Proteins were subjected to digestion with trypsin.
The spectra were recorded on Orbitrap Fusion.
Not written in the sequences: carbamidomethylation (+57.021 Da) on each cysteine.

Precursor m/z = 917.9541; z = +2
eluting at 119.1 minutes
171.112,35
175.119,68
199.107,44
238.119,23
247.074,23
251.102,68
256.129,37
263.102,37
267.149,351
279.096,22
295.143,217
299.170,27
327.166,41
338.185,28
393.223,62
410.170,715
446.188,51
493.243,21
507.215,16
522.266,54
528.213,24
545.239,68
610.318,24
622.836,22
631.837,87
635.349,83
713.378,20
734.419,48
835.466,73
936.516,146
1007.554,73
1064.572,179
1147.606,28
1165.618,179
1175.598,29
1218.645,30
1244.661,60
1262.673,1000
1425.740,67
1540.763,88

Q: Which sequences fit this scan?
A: FFDYPTGATTVIEFAR - 99%

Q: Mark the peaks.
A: y12+ at 1262.673 | b3+ at 410.170 | a2+ at 267.149 | b2+ at 295.143 | y10+ at 1064.572 | y11+ at 1165.618 | y8+ at 936.516 | y14+ at 1540.763 | y12++ at 631.837 | y5+ at 635.349 | y9+ at 1007.554 | y7+ at 835.466 | int(DY-CO) at 251.102 | y1+ at 175.119 | y13+ at 1425.740 | y3+ at 393.223 | y12-H2O+ at 1244.661 | y4+ at 522.266 | y6+ at 734.419 | int(PT) at 199.107 | int(PTGA) at 327.166 | int(PTG) at 256.129 | int(FD) at 263.102 | int(PT-CO) at 171.112 | y11-H2O+ at 1147.606 | int(PTG-H2O) at 238.119 | y12-H2O++ at 622.836 | int(DY) at 279.096 | y13++ at 713.378

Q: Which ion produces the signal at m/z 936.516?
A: That peak, m/z 936.516, is y8+: the last 8 residues (TTVIEFAR), charge 1+.

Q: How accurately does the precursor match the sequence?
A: That is an error of -0.1 ppm, since the calculated m/z is 917.9542.

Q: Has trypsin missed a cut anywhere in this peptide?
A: No site was missed.

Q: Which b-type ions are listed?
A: b2 and b3.